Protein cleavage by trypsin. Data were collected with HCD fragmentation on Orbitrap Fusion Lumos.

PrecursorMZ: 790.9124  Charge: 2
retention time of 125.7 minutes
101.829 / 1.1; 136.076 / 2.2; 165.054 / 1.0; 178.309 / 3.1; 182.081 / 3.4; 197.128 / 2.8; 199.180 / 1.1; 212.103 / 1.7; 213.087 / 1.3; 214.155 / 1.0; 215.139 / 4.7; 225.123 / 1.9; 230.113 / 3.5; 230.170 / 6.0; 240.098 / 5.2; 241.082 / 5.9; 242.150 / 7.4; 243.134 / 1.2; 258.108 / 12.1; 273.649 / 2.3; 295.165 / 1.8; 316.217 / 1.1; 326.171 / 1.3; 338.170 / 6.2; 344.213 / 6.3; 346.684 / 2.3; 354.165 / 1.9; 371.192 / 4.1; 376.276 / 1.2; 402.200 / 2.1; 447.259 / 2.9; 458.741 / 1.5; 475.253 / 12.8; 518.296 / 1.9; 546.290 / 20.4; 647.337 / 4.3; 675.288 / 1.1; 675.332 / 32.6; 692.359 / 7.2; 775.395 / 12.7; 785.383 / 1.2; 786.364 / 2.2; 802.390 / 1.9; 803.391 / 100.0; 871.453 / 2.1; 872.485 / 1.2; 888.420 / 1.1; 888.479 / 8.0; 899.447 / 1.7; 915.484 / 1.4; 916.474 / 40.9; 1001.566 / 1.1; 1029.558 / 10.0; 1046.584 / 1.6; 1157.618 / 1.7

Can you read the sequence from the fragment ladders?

The precursor has m/z 790.9124 and charge 2+, which gives a neutral mass of 1579.810 Da.

b ladder, starting at 1.007 for a proton, read from the N-terminus:
b1 344.213: +343.206 = N with the terminal +229.16
b2 475.253: +131.040 = M
b3 546.290: +71.037 = A
b4 675.332: +129.042 = E
b5 803.391: +128.059 = Q
b6 916.474: +113.083 = L/I
b7 1029.558: +113.084 = L/I
b8 1157.618: +128.060 = Q
Delta mass, final b ion to full peptide (MH+ minus water): 405.19 = residues not identified by this step

Putting the steps together: (tmt)-NMAEQLLQ[gap 405.19]. This is not a full sequence. Leu and Ile weigh the same, so both are written L.

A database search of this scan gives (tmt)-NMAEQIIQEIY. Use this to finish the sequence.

- EIY: calculated 405.190, observed 405.19
Whole peptide: calculated 1579.812 Da, measured 1579.810.

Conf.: 99%
Labelled peaks:
m/z 136.076: Imm-Y
m/z 182.081: y1
m/z 214.155: internal QI-CO
m/z 215.139: internal EI-CO
m/z 225.123: internal EI-H2O
m/z 230.113: internal EQ-CO
m/z 230.170: whole tag
m/z 240.098: internal EQ-H2O
m/z 242.150: internal QI
m/z 243.134: internal EI
m/z 258.108: internal EQ
m/z 295.165: y2
m/z 316.217: a1
m/z 344.213: b1
m/z 371.192: internal EQI
m/z 447.259: a2
m/z 475.253: b2
m/z 518.296: a3
m/z 546.290: b3
m/z 647.337: y5-H2O
m/z 675.332: b4
m/z 775.395: a5
m/z 785.383: b5-H2O
m/z 786.364: b5-NH3
m/z 803.391: b5
m/z 888.479: y7-H2O
m/z 899.447: b6-NH3
m/z 916.474: b6
m/z 1001.566: a7
m/z 1029.558: b7
m/z 1157.618: b8